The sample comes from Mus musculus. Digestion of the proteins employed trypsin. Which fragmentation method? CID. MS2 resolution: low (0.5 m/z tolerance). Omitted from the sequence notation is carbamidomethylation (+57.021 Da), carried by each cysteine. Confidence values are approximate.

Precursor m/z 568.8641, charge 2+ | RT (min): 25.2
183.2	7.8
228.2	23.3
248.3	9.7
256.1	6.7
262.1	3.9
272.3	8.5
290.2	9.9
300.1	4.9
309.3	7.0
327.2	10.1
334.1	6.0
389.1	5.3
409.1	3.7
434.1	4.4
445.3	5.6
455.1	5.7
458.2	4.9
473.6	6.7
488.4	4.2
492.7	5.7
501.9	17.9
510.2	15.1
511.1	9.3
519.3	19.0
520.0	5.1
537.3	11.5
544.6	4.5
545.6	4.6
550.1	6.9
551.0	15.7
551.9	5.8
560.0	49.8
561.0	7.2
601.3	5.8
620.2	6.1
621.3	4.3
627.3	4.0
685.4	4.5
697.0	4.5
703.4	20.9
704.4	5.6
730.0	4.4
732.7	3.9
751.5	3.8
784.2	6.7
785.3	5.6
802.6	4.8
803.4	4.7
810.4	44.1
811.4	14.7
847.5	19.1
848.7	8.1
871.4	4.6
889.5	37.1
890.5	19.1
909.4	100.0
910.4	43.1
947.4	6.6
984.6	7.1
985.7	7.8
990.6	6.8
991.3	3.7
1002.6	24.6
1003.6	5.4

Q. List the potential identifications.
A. K(+6.02)LSVSQVVHK(+6.02)
Estimated probability: 99%

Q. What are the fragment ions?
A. 290.2 y2+ | 389.1 y3+ | 488.4 y4+ | 703.4 y6+ | 889.5 y8+ | 445.3 y8++ | 1002.6 y9+ | 501.9 y9++ | 248.3 b2+ | 847.5 b8+ | 685.4 y6-H2O+ | 871.4 y8-H2O+ | 560.0 prec-H2O++ | 704.4 y6+ isotope | 890.5 y8+ isotope | 1003.6 y9+ isotope